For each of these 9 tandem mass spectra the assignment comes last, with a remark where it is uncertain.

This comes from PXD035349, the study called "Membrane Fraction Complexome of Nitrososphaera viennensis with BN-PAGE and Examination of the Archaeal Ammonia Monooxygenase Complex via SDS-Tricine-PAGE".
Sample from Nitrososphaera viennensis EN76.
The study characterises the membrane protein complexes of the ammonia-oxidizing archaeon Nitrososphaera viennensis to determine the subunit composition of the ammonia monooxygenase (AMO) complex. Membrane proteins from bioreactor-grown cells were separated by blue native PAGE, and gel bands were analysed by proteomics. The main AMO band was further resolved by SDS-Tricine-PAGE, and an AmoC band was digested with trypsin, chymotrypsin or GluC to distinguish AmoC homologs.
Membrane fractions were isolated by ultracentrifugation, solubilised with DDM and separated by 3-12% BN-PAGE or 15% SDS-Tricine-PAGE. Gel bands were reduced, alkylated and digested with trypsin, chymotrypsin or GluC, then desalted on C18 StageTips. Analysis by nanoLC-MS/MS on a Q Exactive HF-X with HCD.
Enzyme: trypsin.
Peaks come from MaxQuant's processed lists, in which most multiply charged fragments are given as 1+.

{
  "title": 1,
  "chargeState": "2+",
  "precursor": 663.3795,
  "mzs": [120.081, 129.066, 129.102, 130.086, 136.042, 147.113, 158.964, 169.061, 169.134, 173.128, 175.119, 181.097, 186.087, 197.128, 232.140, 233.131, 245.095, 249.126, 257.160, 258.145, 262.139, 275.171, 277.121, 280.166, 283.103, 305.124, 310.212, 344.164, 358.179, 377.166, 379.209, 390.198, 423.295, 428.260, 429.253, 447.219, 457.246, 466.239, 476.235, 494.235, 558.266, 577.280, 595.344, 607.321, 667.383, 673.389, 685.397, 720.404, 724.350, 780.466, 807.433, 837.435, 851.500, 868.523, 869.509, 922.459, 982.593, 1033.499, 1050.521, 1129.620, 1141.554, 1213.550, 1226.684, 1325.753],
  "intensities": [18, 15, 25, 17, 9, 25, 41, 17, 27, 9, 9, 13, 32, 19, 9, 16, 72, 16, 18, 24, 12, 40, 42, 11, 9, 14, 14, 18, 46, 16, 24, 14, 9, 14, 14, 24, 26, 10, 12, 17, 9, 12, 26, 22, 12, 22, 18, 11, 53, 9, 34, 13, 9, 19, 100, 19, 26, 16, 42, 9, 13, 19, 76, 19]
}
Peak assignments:
147.113: y1
275.171: y2
390.198: y3
447.219: y4
673.389: y6
869.509: y8
982.593: y9
1129.620: y10
1226.684: y11
197.128: b2
344.164: b3
457.246: b4
129.102: y1-H2O
130.086: y1-NH3
257.160: y2-H2O
258.145: y2-NH3
280.166: b3-CH4SO
169.134: a2
429.253: a4
1325.753: precursor
310.212: int. LPV
358.179: int. PM[Oxidation]L
423.295: int. LPVL
595.344: int. PVLIGN[Deamidated]
667.383: int. PM[Oxidation]LPVL
Rank 1: VPM[Oxidation]LPVLIGN[Deamidated]QK
Match probability: 99%
Competing matches: none in contention
Mods: oxidation on M3 and deamidation on N10 | Precursor neutral mass: 1324.744 Da | Stretches of unproven order: P5-V6

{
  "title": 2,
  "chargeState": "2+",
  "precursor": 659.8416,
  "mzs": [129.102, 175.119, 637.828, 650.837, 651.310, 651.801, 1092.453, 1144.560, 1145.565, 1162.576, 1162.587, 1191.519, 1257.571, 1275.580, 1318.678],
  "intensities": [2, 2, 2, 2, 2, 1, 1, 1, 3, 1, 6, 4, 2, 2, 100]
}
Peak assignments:
175.119: y1
1162.587: y9
1144.560: b10
1145.565: y9-NH3
129.102: a2
650.837: precursor-H2O^2
1318.678: precursor
Rank 1: GVPYKFEITSR, carrying a sodium ion in place of a proton (+21.982 Da) at an undetermined site
Match probability: 40%
Competing matches: none in contention
Precursor neutral mass: 1317.669 Da

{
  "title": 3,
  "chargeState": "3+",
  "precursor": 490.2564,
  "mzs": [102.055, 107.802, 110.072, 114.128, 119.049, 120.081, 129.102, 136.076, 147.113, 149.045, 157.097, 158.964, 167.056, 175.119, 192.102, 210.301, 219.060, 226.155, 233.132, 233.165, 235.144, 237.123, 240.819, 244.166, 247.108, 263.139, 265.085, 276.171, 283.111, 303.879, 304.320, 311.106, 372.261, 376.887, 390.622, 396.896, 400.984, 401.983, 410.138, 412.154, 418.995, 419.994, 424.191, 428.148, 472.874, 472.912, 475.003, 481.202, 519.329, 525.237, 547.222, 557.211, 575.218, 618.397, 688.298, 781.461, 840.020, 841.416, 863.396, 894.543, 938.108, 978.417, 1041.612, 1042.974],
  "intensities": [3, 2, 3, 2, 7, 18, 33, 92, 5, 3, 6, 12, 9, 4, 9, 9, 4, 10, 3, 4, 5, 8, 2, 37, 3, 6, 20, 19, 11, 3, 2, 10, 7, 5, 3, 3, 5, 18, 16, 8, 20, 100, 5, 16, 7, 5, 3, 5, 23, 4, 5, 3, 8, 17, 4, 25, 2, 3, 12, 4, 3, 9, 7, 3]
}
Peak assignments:
147.113: y1
244.166: y2
372.261: y3
519.329: y4
618.397: y5
781.461: y6
894.543: y7
1041.612: y8
428.148: b3
575.218: b4
688.298: b5
129.102: y1-H2O
226.155: y2-H2O
247.108: b2-H2O
410.138: b3-H2O
557.211: b4-H2O
237.123: a2
547.222: a4
235.144: int. YV-CO
263.139: int. YV
265.085: int. TM[Dioxidation]
276.171: int. FK
283.111: int. M[Dioxidation]F-CO
311.106: int. M[Dioxidation]F
412.154: int. TM[Dioxidation]F
424.191: int. M[Dioxidation]FI
525.237: int. TM[Dioxidation]FI
120.081: immonium F
136.076: immonium Y
Rank 1: YTM[Dioxidation]FIYVFKPK
Match probability: 90%
Competing matches: none in contention
Mods: dioxidation on M3 | Precursor neutral mass: 1467.747 Da | Stretches of unproven order: Y1-M3

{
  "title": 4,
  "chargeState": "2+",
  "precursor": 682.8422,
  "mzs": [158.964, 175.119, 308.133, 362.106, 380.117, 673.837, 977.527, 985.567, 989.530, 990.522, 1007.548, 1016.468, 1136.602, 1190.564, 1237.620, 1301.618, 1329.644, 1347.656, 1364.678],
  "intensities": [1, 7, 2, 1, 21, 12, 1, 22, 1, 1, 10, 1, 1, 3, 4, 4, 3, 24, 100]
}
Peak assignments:
175.119: y1
985.567: y9
380.117: b3
1190.564: b11
362.106: b3-H2O
673.837: precursor-H2O^2
1364.678: precursor
Rank 1: QNDPSAIILSER with a sodium ion in place of a proton (+21.982 Da) (unlocalised)
Match probability: 40%
Competing matches: none in contention
Precursor neutral mass: 1363.670 Da

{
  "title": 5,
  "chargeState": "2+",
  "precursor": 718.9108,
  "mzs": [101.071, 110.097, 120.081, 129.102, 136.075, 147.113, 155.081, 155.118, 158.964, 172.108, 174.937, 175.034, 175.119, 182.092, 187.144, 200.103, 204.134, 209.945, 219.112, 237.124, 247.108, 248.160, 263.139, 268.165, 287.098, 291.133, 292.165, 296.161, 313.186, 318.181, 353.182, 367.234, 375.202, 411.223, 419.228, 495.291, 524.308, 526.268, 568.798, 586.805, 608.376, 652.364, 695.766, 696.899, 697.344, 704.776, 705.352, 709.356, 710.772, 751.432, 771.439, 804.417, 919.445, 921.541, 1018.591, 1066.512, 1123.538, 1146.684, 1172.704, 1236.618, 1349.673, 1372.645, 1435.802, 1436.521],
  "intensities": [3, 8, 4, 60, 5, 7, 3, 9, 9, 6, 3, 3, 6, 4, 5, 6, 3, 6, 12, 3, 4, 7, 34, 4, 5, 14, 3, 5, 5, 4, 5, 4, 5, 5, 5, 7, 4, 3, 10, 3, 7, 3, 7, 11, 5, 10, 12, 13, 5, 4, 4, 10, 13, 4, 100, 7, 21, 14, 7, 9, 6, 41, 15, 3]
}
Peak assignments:
147.113: y1
248.160: y2
411.223: y3
524.308: y4
652.364: y5
751.432: y6
921.541: y8
1018.591: y9
1146.684: y10
291.133: b2
419.228: b3
129.102: y1-H2O
263.139: a2
268.165: int. PGL
367.234: int. PGLV
495.291: int. PGLVQ
608.376: int. PGLVQL
101.071: immonium Q
136.075: immonium Y
Rank 1: [Delta:H(2)C(2)]-TYKPGLVQLYTK
Match probability: 85%
Competing matches: none in contention
Mods: an acetaldehyde adduct on the N-terminus | Precursor neutral mass: 1435.807 Da | Stretches of unproven order: T1-Y2, G5-L6

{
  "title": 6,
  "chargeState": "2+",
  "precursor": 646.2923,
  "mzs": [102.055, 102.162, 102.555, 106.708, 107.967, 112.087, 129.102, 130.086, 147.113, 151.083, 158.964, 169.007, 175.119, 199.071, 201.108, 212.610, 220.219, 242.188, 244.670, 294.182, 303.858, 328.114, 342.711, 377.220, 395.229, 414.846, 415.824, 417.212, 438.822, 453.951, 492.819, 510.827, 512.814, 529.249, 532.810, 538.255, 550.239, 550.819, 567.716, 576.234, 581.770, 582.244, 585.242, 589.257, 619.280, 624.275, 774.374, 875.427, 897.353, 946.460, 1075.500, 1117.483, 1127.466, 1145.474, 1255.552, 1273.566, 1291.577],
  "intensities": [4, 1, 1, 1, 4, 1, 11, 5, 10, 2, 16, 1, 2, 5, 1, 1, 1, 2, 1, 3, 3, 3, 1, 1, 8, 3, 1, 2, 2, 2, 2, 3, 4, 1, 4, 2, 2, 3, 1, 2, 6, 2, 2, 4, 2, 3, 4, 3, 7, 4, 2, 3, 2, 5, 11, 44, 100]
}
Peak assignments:
147.113: y1
294.182: y2
395.229: y3
589.257: y5
774.374: y7
875.427: y8
946.460: y9
1075.500: y10
538.255: y10^2
581.770: y11^2
897.353: b9
1145.474: b11
129.102: y1-H2O
130.086: y1-NH3
377.220: y3-H2O
529.249: y10-H2O^2
199.071: b2-H2O
328.114: b3-H2O
1127.466: b11-H2O
102.055: a1
1117.483: a11
1291.577: precursor
Rank 1: ESEATGKGDTFK with a sodium ion in place of a proton (+21.982 Da); the site is not settled
Match probability: 90%
Competing matches: none in contention
Precursor neutral mass: 1290.570 Da

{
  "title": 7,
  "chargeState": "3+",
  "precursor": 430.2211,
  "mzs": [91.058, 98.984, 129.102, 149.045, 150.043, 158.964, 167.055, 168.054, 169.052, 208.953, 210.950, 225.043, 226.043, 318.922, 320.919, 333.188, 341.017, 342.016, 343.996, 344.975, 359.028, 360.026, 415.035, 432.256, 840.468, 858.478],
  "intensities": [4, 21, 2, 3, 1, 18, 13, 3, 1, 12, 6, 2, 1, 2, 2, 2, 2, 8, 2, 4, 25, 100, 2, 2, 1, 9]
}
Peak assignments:
333.188: y3
432.256: y4
Rank 1: VEDKN[Deamidated]GNVVSAR
Match probability: 45%
Competing matches: VEDKNGN[Deamidated]VVSAR (confidence 5%)
Positional isomers that this scan does not fully resolve.
Precursor neutral mass: 1287.641 Da

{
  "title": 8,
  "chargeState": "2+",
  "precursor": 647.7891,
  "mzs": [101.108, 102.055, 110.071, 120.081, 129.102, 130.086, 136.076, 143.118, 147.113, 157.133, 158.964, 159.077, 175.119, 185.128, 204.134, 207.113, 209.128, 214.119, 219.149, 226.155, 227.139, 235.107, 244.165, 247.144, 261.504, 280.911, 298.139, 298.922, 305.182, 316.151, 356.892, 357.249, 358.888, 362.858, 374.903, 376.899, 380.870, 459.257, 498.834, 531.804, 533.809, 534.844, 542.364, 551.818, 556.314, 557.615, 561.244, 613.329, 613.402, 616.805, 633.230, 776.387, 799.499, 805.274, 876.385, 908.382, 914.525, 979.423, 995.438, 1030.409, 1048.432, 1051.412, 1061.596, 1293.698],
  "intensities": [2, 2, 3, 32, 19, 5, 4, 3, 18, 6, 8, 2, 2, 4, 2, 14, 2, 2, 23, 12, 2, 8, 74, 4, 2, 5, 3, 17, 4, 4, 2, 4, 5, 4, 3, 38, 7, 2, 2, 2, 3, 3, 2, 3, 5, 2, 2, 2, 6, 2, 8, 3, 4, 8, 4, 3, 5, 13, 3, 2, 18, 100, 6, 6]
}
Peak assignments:
147.113: y1
244.165: y2
876.385: y7
1048.432: y9
247.144: b2
1051.412: b9
129.102: y1-H2O
130.086: y1-NH3
226.155: y2-H2O
227.139: y2-NH3
219.149: a2
101.108: immonium K
120.081: immonium F
136.076: immonium Y
Rank 1: FVGDGYQFDPK with a sodium ion in place of a proton (+21.982 Da); the site is not settled
Match probability: 40%
Competing matches: none in contention
Precursor neutral mass: 1293.564 Da

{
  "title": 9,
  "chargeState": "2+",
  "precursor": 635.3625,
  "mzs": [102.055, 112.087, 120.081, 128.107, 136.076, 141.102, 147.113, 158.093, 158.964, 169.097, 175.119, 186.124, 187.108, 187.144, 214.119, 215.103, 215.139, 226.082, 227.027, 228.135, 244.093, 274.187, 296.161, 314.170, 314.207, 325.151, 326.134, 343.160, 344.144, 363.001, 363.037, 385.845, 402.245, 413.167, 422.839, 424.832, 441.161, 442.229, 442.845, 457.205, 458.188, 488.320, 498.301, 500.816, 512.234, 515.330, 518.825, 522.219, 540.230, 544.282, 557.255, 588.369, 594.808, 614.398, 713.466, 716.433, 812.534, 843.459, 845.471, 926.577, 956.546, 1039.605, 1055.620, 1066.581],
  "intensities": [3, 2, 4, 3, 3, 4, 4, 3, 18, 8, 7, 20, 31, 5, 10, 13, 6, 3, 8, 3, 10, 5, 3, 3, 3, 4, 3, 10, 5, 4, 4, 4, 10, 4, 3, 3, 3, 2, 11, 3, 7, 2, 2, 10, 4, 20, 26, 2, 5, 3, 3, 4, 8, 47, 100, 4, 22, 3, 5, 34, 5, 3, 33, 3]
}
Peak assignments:
175.119: y1
274.187: y2
402.245: y3
515.330: y4
614.398: y5
713.466: y6
812.534: y7
926.577: y8
1055.620: y9
215.103: b2
344.144: b3
458.188: b4
557.255: b5
158.093: y1-NH3
498.301: y4-NH3
326.134: b3-H2O
441.161: b4-NH3
540.230: b5-NH3
187.108: a2
186.124: int. NV-CO
214.119: int. NV
226.082: int. EN-H2O
228.135: int. QV
244.093: int. EN
325.151: int. VEN-H2O
343.160: int. VEN
442.229: int. VENV
102.055: immonium E
112.087: immonium R-NH3
Rank 1: N[Deamidated]VENVVVLQVR
Match probability: 98%
Competing matches: none in contention
Mods: deamidation on N1 | Precursor neutral mass: 1268.710 Da | Stretches of unproven order: N1-V2